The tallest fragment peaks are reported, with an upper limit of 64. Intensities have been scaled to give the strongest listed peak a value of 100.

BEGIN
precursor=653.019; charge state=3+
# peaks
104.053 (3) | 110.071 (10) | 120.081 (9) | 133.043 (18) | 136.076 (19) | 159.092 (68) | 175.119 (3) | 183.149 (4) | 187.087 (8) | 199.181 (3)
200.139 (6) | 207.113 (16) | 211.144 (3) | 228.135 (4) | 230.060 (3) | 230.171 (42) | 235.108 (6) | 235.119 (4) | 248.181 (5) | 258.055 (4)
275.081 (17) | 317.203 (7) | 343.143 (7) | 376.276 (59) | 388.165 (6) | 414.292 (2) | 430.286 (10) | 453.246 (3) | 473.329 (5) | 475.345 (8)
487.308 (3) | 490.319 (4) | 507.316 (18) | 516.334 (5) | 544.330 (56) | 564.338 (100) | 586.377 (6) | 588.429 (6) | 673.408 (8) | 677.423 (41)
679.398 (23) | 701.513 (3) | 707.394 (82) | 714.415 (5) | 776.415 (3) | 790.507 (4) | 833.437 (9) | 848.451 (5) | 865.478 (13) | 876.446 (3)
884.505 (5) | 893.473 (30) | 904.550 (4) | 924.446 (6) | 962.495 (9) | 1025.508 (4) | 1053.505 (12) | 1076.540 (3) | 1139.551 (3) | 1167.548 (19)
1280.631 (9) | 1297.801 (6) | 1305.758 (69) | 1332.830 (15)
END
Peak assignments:
104.053,immonium M
133.043,immonium C(cam)
136.076,immonium Y
159.092,immonium W
200.139,internal-LN-CO
228.135,internal-LN
230.171,cleaved tag
275.081,internal-C(cam)N
317.203,b1
376.276,y1
388.165,internal-C(cam)NL
430.286,b2
507.316,y2
516.334,a3
544.330,b3
564.338,y3
677.423,y4
679.398,a4
707.394,b4
790.507,y5
865.478,a5
876.446,b5-NH3
893.473,b5
904.550,y6
1025.508,a6
1053.505,b6
1139.551,a7
1167.548,b7
1280.631,b8
Rank 1: (tmt)-SLNYWC(cam)NLLGMK(tmt) [0.99]
Modified residues: a TMT 6/10/11-plex tag on the N-terminus, carbamidomethylation on C6 and a TMT 6/10/11-plex tag on K12 | Formula: C83[13C]8H143N19[15N]2O22S2 | Monoisotopic mass: 1956.0367 Da | Share of listed intensity explained: 72% | Cleavages seen: 11 of 11 | From protein: Glyoxalase domain-containing protein 4 (GLOD4, Q9HC38) | Residues: 166-177 | Taxon: Homo sapiens | Precursor neutral mass: 1956.035 Da | Order not fixed by the main ion series: none

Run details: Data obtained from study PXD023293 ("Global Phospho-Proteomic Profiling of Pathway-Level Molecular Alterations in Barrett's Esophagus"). This one is from Homo sapiens. Conditions of this sample: material: esophageal biopsy; multiplexed: Barrett's esophagus, paired adjacent normal and non-Barrett's control biopsies. Enzyme used for proteolysis: trypsin. Measurements were performed with Q Exactive HF-X as the instrument. The software merged each recognised isotope cluster into one peak at charge 1.